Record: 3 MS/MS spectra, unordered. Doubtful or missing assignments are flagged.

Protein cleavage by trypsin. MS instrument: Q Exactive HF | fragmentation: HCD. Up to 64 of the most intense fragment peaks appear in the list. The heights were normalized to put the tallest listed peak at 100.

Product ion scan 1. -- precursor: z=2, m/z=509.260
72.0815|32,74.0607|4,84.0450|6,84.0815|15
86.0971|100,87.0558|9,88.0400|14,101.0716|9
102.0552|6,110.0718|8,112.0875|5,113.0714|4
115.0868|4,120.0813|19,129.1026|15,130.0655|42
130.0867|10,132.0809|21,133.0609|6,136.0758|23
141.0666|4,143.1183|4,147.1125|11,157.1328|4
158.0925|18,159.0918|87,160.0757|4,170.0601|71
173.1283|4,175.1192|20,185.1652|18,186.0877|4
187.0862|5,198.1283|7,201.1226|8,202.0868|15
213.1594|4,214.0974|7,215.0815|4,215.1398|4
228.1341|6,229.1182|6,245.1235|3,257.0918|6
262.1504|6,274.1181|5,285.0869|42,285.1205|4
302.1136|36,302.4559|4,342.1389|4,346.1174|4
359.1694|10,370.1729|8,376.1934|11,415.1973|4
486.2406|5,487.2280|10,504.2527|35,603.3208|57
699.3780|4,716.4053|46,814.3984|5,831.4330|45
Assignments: 86.0971 (L/I immonium) | 159.0918 (W immonium) | 603.3208 (y5) | 716.4053 (y6) | 831.4330 (y7) | 302.1136 (b2) | 175.1192 (y1) | 158.0925 (y1-NH3) | 88.0400 (D immonium) | 201.1226 (int DL-CO) | 229.1182 (int DL) | 112.0875 (R-NH3 immonium) | 274.1181 (a2) | 486.2406 (b4) | 814.3984 (y7-NH3) | 415.1973 (b3) | 699.3780 (y6-NH3)
First choice: WDLAM[Oxidation]LPR
Confidence: 90%
Other contenders: nothing close
Calculated mass: 1016.5113 Da
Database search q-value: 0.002

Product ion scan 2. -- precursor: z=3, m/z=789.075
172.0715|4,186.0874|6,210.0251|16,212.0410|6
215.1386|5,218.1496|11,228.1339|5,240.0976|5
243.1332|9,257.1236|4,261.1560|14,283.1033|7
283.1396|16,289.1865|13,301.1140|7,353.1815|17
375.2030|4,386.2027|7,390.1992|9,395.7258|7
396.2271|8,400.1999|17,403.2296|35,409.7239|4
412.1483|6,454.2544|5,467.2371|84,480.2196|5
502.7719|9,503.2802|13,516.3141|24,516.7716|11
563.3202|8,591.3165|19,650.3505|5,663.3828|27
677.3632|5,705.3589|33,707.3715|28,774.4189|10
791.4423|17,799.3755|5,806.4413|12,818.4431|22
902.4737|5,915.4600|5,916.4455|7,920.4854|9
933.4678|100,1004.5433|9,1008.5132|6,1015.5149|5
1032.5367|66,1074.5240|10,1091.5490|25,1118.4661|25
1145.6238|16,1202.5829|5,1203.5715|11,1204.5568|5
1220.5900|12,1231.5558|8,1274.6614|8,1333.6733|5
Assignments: no ion series assigned
First choice: unassigned

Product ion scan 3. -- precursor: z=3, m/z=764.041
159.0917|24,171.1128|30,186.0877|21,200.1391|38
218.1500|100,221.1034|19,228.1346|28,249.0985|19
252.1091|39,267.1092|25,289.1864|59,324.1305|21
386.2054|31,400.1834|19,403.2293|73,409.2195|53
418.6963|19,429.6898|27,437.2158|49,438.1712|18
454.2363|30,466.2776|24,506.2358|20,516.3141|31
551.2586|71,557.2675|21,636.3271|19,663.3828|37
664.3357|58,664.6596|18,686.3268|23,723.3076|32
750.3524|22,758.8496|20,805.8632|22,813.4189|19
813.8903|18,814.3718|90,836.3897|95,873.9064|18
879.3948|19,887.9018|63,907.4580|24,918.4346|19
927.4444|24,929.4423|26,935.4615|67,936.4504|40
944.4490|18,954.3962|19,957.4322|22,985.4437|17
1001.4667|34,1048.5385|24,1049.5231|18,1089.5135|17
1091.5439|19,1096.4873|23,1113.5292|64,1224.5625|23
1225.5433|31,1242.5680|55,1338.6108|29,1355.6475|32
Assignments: no ion series assigned
First choice: none found